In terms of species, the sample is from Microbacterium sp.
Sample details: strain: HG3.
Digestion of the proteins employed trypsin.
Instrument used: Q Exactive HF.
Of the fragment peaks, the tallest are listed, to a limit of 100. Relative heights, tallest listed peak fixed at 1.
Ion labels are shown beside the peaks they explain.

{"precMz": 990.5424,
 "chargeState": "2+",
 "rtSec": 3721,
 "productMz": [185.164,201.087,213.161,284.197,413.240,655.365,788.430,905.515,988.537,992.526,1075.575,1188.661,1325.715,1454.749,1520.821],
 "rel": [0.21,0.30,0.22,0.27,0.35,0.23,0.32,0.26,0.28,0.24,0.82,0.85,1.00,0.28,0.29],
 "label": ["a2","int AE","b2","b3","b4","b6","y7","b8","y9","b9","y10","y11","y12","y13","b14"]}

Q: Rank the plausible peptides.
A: LVAELEHLSTVGRDEIAK
Confidence: 0.99

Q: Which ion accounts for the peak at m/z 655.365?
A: The ion at m/z 655.365 is b6, corresponding to the first 6 residues (LVAELE), charge 1+.

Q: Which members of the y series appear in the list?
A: y7, y9, y10, y11, y12 and y13.

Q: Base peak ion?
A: At m/z 1325.715: y12, corresponding to the last 12 residues (HLSTVGRDEIAK), charge 1+.

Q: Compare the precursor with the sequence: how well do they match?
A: We calculate m/z 990.5417, so the error is +0.8 ppm.